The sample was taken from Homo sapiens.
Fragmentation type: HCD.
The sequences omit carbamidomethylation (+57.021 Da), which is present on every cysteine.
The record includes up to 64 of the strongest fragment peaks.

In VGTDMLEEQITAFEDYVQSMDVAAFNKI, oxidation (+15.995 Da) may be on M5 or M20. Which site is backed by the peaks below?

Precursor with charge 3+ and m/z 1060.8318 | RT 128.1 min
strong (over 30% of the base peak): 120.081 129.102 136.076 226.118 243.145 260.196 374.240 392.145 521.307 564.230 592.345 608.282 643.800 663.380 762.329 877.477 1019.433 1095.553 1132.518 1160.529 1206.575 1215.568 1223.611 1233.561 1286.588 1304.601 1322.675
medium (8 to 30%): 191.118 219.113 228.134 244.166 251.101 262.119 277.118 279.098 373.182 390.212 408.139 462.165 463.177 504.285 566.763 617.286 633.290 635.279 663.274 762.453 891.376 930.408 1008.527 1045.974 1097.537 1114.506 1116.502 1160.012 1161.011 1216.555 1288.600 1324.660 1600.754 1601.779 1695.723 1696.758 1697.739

M5, not M20, is consistent with b9 at 1019.433, y10 at 1095.553 and b10 at 1132.518. It is on M5, making the peptide VGTDM[Oxidation]LEEQITAFEDYVQSMDVAAFNKI.

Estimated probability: 99%
Labelled peaks:
imm(F)	120.081
a2	129.102
imm(Y)	136.076
int. AF-CO	191.118
int. AF	219.113
int. VQ	228.134
int. NK	243.145
int. DY-CO	251.101
y2	260.196
int. FN	262.119
int. FE	277.118
int. DY	279.098
y3	374.240
int. FNK	390.212
int. FED	392.145
int. EDY	408.139
int. QSMD	462.165
y4-NH3	504.285
y4	521.307
y5	592.345
b6	633.290
y6	663.380
b7	762.329
y7	762.453
y8	877.477
b8	891.376
y9	1008.527
b9	1019.433
y10	1095.553
b10-H2O	1114.506
b10	1132.518
y11-NH3	1206.575
y11	1223.611
b11	1233.561
b12-H2O	1286.588
b12	1304.601
y12	1322.675
y14	1600.754
b15	1695.723